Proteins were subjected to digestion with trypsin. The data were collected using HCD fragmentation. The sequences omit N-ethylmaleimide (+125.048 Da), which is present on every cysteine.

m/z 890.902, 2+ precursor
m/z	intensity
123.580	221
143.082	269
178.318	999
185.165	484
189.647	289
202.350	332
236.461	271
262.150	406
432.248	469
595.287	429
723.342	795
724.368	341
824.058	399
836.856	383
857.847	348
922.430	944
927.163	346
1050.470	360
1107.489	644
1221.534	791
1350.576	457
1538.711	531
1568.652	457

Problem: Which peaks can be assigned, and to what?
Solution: 262.150 y2, 595.287 y5, 723.342 y6, 1050.470 y8, 1107.489 y9, 1221.534 y10, 1350.576 y11, 1568.652 y13, 185.165 a2

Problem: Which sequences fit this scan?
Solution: LVSMENGCVQAFDSR, firm

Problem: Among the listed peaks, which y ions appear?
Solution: y2, y5, y6, y8, y9, y10, y11 and y13.